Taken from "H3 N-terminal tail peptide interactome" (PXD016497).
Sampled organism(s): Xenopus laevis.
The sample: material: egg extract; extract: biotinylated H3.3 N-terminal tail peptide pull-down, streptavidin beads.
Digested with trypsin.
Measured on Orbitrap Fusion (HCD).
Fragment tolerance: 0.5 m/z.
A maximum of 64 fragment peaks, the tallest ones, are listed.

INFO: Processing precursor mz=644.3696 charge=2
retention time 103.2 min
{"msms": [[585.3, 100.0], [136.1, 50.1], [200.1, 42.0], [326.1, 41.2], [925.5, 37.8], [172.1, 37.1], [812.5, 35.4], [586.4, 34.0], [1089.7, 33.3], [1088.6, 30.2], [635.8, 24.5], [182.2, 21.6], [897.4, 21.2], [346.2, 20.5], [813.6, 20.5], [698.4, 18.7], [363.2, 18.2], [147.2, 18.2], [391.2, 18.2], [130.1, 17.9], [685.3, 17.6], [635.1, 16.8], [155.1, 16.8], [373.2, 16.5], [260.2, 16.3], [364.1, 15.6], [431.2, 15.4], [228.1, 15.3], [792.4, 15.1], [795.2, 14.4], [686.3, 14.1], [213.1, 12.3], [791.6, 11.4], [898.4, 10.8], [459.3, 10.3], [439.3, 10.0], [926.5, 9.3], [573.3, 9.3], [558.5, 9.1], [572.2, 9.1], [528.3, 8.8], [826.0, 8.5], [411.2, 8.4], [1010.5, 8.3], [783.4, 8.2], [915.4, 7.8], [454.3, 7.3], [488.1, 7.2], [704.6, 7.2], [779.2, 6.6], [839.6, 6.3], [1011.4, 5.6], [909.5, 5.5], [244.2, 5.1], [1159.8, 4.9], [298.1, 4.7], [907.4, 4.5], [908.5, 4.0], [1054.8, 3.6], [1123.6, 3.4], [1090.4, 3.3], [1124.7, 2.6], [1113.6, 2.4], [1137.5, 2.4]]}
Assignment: QAYLNIPDIIK
Certainty: 99%
Calculated mass: 1286.7234 Da
Precursor mass error: +0.9 ppm
Bond coverage: 9 of 10
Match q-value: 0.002
From protein: Pyruvate carboxylase (LOC108715122, A0A1L8GCZ4)
Protein's organism: Xenopus laevis
Measured neutral mass: 1286.725 Da
Order not shown by the fragments: Q1-A2
Fragment matches:
147.2: y1
260.2: y2
373.2: y3
488.1: y4
585.3: y5
698.4: y6
812.5: y7
925.5: y8
1088.6: y9
200.1: b2
363.2: b3
915.4: b8
130.1: y1-NH3
454.3: y8-H2O^2
182.2: b2-H2O
346.2: b3-NH3
459.3: b4-NH3
572.2: b5-H2O
573.3: b5-NH3
685.3: b6-H2O
783.4: b7-NH3
897.4: b8-H2O
1010.5: b9-H2O
1123.6: b10-H2O
172.1: a2
1113.6: a10
635.1: parent-H2O^2
136.1: imm Y
586.4: y5+i
813.6: y7+i
926.5: y8+i